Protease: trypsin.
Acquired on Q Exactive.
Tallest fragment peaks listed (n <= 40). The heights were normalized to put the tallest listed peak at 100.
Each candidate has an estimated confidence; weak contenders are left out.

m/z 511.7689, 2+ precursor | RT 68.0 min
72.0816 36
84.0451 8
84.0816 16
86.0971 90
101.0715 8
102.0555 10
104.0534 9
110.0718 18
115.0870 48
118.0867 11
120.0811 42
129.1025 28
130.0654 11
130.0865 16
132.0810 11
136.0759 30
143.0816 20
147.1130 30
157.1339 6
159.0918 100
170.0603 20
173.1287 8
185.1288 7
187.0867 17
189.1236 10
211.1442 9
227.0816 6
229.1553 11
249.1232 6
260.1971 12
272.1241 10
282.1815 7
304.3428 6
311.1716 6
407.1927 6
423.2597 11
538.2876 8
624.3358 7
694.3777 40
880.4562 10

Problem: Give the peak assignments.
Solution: [(147.1130, "y1"), (260.1971, "y2"), (423.2597, "y3"), (538.2876, "y4"), (694.3777, "y6"), (880.4562, "y7"), (143.0816, "b2"), (129.1025, "y1-H2O"), (130.0865, "y1-NH3"), (115.0870, "a2"), (272.1241, "internal GVD"), (72.0816, "imm(V)"), (84.0816, "imm(K-NH3)"), (86.0971, "imm(L/I)"), (136.0759, "imm(Y)"), (159.0918, "imm(W)")]

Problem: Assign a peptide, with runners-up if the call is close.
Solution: AAWGVDYLK - high

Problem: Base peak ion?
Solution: m/z 159.0918 is due to imm(W), that is, the immonium ion of tryptophan.

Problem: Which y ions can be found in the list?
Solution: y1, y2, y3, y4, y6 and y7.